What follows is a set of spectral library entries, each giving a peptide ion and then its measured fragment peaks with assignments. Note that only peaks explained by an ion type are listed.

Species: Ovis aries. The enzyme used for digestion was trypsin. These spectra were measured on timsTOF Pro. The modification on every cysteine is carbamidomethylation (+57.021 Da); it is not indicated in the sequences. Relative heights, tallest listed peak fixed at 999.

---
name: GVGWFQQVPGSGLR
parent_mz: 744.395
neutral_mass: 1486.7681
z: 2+
ions:
  356.195: 42  # int QQV
  372.203: 169  # a4
  400.199: 45  # b4
  462.250: 21  # y9-H2O 2+
  489.274: 48  # y5
  519.274: 97  # a5
  536.287: 41  # y10-NH3 2+
  544.805: 88  # y10 2+
  547.263: 118  # b5
  569.309: 28  # y6-NH3
  586.330: 999  # y6
  637.827: 40  # y11 2+
  666.356: 36  # y12 2+
  675.320: 45  # b6
  685.399: 188  # y7
  735.877: 71  # p-NH3 2+
  803.388: 33  # b7
  813.453: 210  # y8
  902.459: 37  # b8
  924.481: 42  # y9-NH3
  941.522: 182  # y9
  1088.594: 179  # y10
Probability correct: 99%

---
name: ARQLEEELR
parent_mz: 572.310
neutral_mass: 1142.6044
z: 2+
ions:
  288.204: 720  # y2
  339.179: 141  # b3-NH3
  356.201: 290  # b3
  417.246: 366  # y3
  449.730: 149  # y7-H2O 2+
  528.285: 288  # y4-H2O
  546.290: 577  # y4
  563.309: 195  # p-H2O 2+
  563.797: 370  # p-NH3 2+
  570.339: 180  # a5
  598.330: 629  # b5
  675.330: 238  # y5
  727.371: 240  # b6
  788.414: 505  # y6
  828.421: 174  # a7
  856.416: 999  # b7
  898.463: 184  # y7-H2O
  899.447: 77  # y7-NH3
  916.480: 486  # y7
Probability correct: 90%